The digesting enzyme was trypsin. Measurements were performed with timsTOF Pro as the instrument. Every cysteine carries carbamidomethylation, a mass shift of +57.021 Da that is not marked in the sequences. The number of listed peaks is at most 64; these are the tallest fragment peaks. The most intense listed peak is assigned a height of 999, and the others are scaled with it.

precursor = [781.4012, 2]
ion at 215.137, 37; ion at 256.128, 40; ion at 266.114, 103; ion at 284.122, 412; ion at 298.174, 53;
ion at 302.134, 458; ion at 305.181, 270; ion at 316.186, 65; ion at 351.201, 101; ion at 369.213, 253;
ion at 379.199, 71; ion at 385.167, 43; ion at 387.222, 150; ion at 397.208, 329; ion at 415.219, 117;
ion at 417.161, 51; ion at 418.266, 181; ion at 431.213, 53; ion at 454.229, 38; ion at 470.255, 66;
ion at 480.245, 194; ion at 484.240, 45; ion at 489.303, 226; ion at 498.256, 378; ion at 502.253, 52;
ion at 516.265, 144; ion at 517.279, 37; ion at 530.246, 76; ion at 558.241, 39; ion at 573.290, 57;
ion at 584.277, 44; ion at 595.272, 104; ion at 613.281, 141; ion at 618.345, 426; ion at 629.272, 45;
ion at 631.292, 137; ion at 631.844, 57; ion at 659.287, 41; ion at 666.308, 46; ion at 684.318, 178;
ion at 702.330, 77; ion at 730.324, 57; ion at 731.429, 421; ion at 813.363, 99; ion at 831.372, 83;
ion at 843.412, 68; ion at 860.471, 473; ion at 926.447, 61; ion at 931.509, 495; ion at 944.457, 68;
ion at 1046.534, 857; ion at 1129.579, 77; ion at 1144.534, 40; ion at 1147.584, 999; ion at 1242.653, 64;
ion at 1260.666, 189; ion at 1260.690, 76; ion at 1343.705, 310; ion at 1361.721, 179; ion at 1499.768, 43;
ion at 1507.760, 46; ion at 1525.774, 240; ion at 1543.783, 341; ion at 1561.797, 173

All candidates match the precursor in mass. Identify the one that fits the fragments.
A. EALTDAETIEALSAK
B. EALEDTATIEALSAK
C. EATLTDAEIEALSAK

Pick C, EATLTDAEIEALSAK.

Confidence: secure, 99%
Peak labels: 1147.584 -> y11; 1046.534 -> y10; 931.509 -> y9; 860.471 -> y8; 302.134 -> b3; 618.345 -> y6; 731.429 -> y7; 284.122 -> b3-H2O; 498.256 -> b5-H2O; 397.208 -> b4-H2O; 1343.705 -> y13-H2O; 305.181 -> y3; 489.303 -> y5; 1260.666 -> y12; 418.266 -> y4; 1361.721 -> y13; 684.318 -> b7-H2O; 1561.797 -> precursor; 387.222 -> a4; 516.265 -> b5; 613.281 -> b6-H2O; 631.292 -> b6; 415.219 -> b4; 813.363 -> b8-H2O; 831.372 -> b8; 702.330 -> b7; 1129.579 -> y11-H2O; 944.457 -> b9; 316.186 -> internal TLT; 1242.653 -> y12-H2O; 926.447 -> b9-H2O; 298.174 -> internal TLT-H2O; 431.213 -> internal TLTD; 417.161 -> internal TDAE; 1144.534 -> b11; 215.137 -> internal TL